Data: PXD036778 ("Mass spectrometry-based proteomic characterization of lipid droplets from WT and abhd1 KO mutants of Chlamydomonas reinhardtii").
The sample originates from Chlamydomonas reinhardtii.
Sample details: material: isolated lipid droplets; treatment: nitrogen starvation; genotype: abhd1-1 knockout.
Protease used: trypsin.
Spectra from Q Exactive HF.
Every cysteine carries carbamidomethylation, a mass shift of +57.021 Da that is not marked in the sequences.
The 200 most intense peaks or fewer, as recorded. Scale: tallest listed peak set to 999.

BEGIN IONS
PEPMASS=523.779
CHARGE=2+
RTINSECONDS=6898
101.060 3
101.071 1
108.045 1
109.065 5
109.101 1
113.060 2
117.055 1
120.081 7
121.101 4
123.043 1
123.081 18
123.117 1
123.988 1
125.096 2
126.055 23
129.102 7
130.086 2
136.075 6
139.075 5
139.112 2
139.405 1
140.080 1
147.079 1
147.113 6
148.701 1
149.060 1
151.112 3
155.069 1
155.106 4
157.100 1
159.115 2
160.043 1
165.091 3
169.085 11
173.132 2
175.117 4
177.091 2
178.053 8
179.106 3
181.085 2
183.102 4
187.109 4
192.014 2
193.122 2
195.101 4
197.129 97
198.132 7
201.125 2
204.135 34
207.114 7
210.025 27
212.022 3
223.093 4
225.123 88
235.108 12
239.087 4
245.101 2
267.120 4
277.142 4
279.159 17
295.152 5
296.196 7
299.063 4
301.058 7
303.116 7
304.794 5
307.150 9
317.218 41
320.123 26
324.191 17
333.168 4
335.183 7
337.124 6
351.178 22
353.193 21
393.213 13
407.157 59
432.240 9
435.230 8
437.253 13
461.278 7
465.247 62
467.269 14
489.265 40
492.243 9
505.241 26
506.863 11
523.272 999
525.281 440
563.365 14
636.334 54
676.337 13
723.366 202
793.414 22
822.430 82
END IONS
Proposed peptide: [Formyl]-PVVSFGDIGK (0.85)
Modifications: formylation on the N-terminus; Chemical formula: C48H75N11O15; Calculated mass: 1045.5444 Da; Share of listed intensity explained: 30%; Bonds covered: 9 of 9; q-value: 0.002; Residues the ladder does not order: none
Identified fragments:
147.113 y1+
204.135 y2+
317.218 y3+
432.240 y4+
489.265 y5+
636.334 y6+
723.366 y7+
822.430 y8+
126.055 b1+
225.123 b2+
324.191 b3+
129.102 y1-H2O+
130.086 y1-NH3+
187.109 y2-NH3+
207.114 b2-H2O+
393.213 b4-H2O+
197.129 a2+
296.196 a3+
235.108 int. SF
320.123 int. FGD
407.157 int. SFGD
120.081 imm(F)
198.132 a2+ M+1